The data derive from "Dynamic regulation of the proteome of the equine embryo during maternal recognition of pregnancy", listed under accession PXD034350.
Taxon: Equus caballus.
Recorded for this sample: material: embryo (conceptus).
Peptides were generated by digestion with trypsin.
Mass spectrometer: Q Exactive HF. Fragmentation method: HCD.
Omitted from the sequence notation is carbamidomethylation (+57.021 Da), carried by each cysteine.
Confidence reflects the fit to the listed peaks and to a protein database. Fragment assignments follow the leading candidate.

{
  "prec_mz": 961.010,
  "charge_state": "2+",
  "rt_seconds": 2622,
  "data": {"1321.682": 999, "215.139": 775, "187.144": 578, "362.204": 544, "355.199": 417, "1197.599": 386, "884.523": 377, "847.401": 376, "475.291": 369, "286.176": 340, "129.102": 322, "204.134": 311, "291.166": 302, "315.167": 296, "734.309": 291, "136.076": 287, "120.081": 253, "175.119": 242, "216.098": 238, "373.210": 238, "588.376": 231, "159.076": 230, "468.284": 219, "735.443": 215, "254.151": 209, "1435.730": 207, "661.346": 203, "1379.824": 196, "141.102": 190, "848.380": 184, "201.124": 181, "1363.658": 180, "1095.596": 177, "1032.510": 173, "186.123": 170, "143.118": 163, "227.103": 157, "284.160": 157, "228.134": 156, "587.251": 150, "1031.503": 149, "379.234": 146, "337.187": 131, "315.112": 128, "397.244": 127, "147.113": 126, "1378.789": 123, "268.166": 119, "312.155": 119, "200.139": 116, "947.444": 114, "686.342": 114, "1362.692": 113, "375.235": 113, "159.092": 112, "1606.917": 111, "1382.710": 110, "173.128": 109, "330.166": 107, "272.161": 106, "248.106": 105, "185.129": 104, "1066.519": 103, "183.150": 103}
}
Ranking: not identified
Observed mass: 1920.005 Da